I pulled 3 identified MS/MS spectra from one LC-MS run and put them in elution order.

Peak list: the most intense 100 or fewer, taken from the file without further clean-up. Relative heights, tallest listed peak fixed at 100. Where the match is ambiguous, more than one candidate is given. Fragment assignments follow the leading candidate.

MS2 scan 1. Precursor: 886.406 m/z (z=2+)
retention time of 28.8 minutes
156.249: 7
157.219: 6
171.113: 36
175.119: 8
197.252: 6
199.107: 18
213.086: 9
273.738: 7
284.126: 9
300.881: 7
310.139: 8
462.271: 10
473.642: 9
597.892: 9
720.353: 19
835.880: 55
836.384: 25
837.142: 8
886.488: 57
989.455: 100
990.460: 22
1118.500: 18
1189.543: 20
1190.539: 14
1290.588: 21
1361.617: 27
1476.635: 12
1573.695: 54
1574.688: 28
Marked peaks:
  175.12 y1
  462.27 y4
  720.35 y6
  989.46 y9
  1118.50 y10
  1189.54 y11
  1290.59 y12
  1361.62 y13
  1476.64 y14
  1573.70 y15
  835.88 y16++
  199.11 b2
  171.11 a2
  213.09 int(PD)
  284.13 int(PDA)
  310.14 int(PPD)
  836.38 y16++ M+1
  990.46 y9 M+1
  1190.54 y11 M+1
  1574.69 y15 M+1
Possible peptides:
1) TPPDATAEPGDEESVTR (prob. 0.99)
Explained intensity: 82%
Backbone bonds with an ion: 11 of 16
Order not fixed by the main ion series: P9-D11, S14-T16

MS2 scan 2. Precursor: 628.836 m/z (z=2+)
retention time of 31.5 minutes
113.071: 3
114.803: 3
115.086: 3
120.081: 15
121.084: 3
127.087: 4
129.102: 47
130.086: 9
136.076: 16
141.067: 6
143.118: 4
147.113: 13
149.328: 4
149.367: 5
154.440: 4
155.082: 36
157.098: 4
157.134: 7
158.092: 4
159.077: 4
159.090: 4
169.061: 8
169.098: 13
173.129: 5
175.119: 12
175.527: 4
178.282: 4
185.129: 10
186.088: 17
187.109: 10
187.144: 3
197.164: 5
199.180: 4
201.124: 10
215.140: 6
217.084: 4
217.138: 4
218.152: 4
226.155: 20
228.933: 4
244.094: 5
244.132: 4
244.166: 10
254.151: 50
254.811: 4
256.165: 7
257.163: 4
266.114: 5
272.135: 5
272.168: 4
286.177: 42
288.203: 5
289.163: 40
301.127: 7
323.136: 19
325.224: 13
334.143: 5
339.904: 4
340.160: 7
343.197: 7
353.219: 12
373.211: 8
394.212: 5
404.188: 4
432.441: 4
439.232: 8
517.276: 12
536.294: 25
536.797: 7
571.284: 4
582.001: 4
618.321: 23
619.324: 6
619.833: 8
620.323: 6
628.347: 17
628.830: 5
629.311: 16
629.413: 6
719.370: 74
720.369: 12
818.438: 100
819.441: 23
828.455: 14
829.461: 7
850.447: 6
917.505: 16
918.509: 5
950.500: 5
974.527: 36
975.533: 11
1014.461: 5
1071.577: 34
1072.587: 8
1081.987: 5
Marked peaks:
  175.12 y1
  289.16 y2
  404.19 y3
  517.28 y4
  618.32 y5
  719.37 y6
  818.44 y7
  917.51 y8
  974.53 y9
  1071.58 y10
  536.29 y10++
  186.09 b2
  340.16 b4
  439.23 b5
  272.14 y2-NH3
  169.06 b2-NH3
  266.11 b3-NH3
  323.14 b4-NH3
  950.50 b10-H2O
  158.09 a2
  619.83 precursor-H2O++
  620.32 precursor-NH3++
  628.83 precursor++
  127.09 int(PG-CO)
  129.10 int(GV-CO)
  155.08 int(PG)
  157.10 int(GV)
  173.13 int(VT-CO)
  187.14 int(TL-CO)
  201.12 int(VT)
  215.14 int(TL)
  254.15 int(PGV)
  256.17 int(GVV)
  353.22 int(PGVV)
  536.80 y10++ M+1
  619.32 y5 M+1
  720.37 y6 M+1
  819.44 y7 M+1
  918.51 y8 M+1
  975.53 y9 M+1
  1072.59 y10 M+1
Possible peptides:
1) ANPGVVTTLDNR (prob. 0.99)
Explained intensity: 64%
Backbone bonds with an ion: 10 of 11
Order not fixed by the main ion series: A1-N2

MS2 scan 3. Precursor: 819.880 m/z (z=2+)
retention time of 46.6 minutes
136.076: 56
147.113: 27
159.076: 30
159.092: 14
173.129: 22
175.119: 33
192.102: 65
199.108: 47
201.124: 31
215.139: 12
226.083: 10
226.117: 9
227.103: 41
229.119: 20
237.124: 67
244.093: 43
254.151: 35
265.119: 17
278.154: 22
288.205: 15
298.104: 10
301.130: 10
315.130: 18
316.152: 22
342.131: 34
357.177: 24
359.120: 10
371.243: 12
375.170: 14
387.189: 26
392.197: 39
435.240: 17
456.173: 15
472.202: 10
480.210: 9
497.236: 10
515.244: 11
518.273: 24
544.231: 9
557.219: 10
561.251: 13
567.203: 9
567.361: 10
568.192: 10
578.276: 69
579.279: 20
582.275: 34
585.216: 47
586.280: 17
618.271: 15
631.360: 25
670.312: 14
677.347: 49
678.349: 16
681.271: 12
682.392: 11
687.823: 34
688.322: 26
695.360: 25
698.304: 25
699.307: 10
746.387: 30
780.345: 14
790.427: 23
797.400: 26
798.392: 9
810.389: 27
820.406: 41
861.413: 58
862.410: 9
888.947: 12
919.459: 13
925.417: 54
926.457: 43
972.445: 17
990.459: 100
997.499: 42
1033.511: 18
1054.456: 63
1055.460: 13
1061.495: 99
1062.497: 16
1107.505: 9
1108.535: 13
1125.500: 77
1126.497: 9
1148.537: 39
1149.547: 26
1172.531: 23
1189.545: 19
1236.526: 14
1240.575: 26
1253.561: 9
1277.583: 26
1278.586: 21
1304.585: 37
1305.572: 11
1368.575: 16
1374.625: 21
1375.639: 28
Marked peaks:
  147.11 y1
  278.15 y2
  392.20 y3
  578.28 y4
  677.35 y5
  790.43 y6
  1033.51 y8
  1148.54 y9
  1277.58 y10
  1374.63 y11
  687.82 y11++
  265.12 b2
  375.17 y3-NH3
  561.25 y4-NH3
  237.12 a2
  342.13 int(PED)
  357.18 int(NEI)
  359.12 int(EDN)
  456.17 int(PEDN)
  472.20 int(DNEI)
  585.22 int(PEDNE)
  698.30 int(PEDNEI)
  136.08 immonium Y
  159.09 immonium W
  579.28 y4 M+1
  678.35 y5 M+1
  688.32 y11++ M+1
  699.31 int(PEDNEI) M+1
  1149.55 y9 M+1
  1278.59 y10 M+1
  1375.64 y11 M+1
Possible peptides:
1) YTPEDNEIVWNMK (prob. 0.99)
Explained intensity: 33%
Backbone bonds with an ion: 10 of 12
Order not fixed by the main ion series: Y1-T2, N6-E7
Likely also present: ASLDQAEDDIM(+15.99)M(+15.99)LR [z=2] - b2 159.08, y1 175.12, y2 288.21, b4 387.19, y3 435.24, b5 515.24, y4 582.28, b6 586.28, y5 695.36, y6 810.39, y7 925.42, y8 1054.46, y9 1125.50, y11 1368.58

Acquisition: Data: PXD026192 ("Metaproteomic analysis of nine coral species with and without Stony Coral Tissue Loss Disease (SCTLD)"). Recorded for this sample: organism: Pseudodiploria clivosa; material: coral nubbin (tissue with skeleton). Proteolysis was carried out with trypsin. The instrument was Orbitrap Fusion Lumos.